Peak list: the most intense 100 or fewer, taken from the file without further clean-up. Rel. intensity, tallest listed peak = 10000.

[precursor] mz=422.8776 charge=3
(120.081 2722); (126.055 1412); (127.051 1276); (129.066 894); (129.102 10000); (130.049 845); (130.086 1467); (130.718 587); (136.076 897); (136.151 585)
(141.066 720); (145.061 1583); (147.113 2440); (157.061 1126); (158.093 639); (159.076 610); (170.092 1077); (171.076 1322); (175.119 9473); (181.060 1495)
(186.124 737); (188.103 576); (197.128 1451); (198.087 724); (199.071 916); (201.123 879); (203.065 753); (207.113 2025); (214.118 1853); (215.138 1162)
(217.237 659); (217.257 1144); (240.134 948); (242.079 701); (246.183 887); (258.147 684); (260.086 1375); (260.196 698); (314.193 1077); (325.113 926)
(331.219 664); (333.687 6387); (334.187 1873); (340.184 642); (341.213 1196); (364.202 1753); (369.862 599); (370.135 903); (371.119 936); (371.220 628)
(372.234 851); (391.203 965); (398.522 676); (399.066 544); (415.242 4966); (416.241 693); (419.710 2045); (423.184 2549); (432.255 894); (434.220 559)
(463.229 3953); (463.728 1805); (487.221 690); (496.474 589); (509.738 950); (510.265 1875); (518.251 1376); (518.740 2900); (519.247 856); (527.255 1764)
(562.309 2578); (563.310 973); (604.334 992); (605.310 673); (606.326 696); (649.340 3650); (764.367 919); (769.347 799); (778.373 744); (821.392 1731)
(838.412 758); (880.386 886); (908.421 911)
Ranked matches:
  GGVQSGDSFTRR | confident, 99%
Modifications: none
Calculated mass: 1265.6113 Da
Share of listed intensity explained: 51%
Bond coverage: 8 of 11
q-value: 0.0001
Peptide ends: one end was not made by the enzyme
Order not shown by the fragments: G2-V3, S8-T10
Fragment annotation: immonium F (120.08), int(SG-H2O) (127.05), int(SG) (145.06), y1-NH3 (158.09), y1 (175.12), a3 (186.12), int(DS) (203.07), b3 (214.12), int(SGD-H2O) (242.08), int(SGD) (260.09), y2-NH3 (314.19), y2 (331.22), y5 2+ (333.69), y5 2+ iso1 (334.19), y6 2+ (391.20), y3-NH3 (415.24), y7 2+ (419.71), y8 2+ (463.23), y8 2+ iso1 (463.73), y9-H2O 2+ (518.25), y9-NH3 2+ (518.74), y9 2+ (527.26), y4-NH3 (562.31), y4-NH3 iso1 (563.31), y11 2+ (605.31), y5-NH3 (649.34), y6-NH3 (764.37), y7-NH3 (821.39), y7 (838.41), y8-NH3 (908.42)

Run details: Sample conditions: material: conidial surface peptides (trypsin shaving); medium: potato dextrose agar. Cleaved with trypsin. Source instrument: Q Exactive HF.